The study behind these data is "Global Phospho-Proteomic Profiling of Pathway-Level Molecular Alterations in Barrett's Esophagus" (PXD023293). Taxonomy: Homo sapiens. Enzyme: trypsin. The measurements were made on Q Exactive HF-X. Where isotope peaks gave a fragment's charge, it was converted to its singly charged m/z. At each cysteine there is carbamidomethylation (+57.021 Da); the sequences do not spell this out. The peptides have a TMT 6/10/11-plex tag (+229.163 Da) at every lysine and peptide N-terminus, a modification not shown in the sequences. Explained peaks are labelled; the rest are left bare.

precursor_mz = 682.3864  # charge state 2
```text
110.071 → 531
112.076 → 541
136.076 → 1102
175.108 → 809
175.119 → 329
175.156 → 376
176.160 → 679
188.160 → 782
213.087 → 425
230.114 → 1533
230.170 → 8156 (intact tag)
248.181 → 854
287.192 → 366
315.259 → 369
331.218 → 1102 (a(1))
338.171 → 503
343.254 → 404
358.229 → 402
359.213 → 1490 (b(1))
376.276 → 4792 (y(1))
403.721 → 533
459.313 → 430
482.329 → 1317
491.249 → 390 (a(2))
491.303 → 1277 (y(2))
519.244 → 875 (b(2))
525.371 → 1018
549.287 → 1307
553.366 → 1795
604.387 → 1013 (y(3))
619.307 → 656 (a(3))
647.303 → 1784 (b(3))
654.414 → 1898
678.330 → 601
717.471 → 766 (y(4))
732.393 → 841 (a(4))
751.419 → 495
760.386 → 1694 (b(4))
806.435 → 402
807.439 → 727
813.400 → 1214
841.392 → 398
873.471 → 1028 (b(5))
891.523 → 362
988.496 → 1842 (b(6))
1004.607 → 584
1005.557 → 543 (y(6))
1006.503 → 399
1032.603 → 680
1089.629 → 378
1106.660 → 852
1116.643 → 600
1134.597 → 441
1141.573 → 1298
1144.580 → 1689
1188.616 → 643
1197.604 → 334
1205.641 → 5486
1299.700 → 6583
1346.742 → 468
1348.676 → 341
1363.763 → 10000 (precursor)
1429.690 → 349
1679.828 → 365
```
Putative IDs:
1. ECQLIDK (0.99)
Modifications: only the fixed ones
Monoisotopic mass: 1362.7583 Da
Backbone bonds with an ion: 6 of 6
Protein: Desmoplakin (DSP, P15924)
Protein's organism: Homo sapiens
Neutral mass: 1362.758 Da
Order taken from the database: none